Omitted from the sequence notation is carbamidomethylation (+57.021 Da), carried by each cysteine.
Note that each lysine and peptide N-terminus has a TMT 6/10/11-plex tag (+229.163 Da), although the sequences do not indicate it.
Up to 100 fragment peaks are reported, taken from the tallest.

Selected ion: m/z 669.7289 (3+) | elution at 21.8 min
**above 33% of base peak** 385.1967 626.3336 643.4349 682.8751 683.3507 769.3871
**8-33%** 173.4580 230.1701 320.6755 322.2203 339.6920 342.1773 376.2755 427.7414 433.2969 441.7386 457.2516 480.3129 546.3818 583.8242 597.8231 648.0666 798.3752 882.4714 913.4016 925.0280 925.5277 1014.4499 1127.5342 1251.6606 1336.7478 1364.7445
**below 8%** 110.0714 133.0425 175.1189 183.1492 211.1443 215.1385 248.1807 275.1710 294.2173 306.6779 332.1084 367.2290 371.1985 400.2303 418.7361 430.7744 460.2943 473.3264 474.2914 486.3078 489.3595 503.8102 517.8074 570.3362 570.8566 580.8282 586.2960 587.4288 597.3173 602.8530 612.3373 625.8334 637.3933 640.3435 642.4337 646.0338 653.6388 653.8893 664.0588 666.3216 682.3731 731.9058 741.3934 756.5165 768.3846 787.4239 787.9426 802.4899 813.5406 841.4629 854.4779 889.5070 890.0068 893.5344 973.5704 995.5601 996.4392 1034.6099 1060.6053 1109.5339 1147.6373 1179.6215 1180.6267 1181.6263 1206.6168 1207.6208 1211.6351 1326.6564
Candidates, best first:
1) KLCSSCGLPLGK | high
Calculated monoisotopic mass: 2006.1625 Da; Mass error: +1.2 ppm; Share of listed intensity explained: 41%; Cleavages seen: 10 of 11; Protein: LIM and calponin homology domains-containing protein 1 (LIMCH1, Q9UPQ0); Position in protein: 1011-1022; Observed mass: 2006.165 Da
Labelled peaks: Imm-C(cam) = 133.0425; intact tag = 230.1701; b1++ = 294.2173; y4++ = 322.2203; y1 = 376.2755; b3++ = 430.7744; y2 = 433.2969; b4++ = 474.2914; b5++ = 517.8074; y3 = 546.3818; b1 = 587.4288; b6++ = 597.8231; b7++ = 626.3336; y4 = 643.4349; precursor-NH3+++ = 664.0588; b8++ = 682.8751; y5 = 756.5165; b10++ = 787.9426; y6 = 813.5406; y7 = 973.5704; b5 = 1034.6099; y8 = 1060.6053; y9 = 1147.6373; b7 = 1251.6606; a8 = 1336.7478; b8 = 1364.7445
Likely co-fragmented peptide: HLCEILTDDPEGGPAR, charge 3, m/z 670.34; its peaks: y1 = 175.1189; y4 = 400.2303; y5 = 457.2516; b2 = 480.3129; y6 = 586.2960; b3 = 640.3435; y7 = 683.3507; b4 = 769.3871; y8 = 798.3752; b5 = 882.4714; y9 = 913.4016; b6 = 995.5601; y10 = 1014.4499; y11 = 1127.5342; b8 = 1211.6351; b9 = 1326.6564

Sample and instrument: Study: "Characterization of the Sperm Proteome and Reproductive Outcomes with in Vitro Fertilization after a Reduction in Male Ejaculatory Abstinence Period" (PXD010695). Species: Homo sapiens. The sample: material: sperm from semen; clinical group: normal. The proteins had been digested by trypsin. The mass spectrometer used was Orbitrap Fusion, with HCD as the fragmentation method.